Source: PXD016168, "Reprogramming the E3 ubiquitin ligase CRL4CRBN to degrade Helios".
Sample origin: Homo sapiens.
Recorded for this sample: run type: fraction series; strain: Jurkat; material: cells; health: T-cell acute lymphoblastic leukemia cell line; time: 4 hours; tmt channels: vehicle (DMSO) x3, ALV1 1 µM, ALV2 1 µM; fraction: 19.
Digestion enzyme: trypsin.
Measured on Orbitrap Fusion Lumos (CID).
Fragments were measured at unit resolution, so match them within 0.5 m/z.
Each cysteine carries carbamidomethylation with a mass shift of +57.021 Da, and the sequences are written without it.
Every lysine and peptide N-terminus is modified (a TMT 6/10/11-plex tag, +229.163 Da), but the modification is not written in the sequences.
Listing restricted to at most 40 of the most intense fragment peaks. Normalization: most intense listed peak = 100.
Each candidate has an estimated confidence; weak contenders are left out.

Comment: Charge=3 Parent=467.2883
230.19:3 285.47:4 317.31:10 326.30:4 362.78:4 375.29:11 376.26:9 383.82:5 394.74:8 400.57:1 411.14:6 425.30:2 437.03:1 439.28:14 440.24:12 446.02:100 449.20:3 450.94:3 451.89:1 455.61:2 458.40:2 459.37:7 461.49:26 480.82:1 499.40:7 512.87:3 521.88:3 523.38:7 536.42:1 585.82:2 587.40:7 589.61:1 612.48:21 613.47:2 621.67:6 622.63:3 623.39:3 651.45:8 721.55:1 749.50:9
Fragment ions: 523.38 (y2 +M[Oxidation]K), 651.45 (y3 +Q), 326.30 (y3²⁺), 394.74 (y4²⁺ +H), 499.40 (b3 +VAV), 612.48 (b4 +I), 749.50 (b5 +H), 375.29 (b5²⁺), 439.28 (b6²⁺ +Q), 512.87 (b7²⁺ +M[Oxidation]), 461.49 (precursor-H2O³⁺), 613.47 (b4 isotope)
Potential peptides:
1. VAVIHQM[Oxidation]K | 0.99
PTMs: oxidation on M7 | Mass error: +0.6 ppm | Intensity explained: 37% | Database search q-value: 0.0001 | Organism: Homo sapiens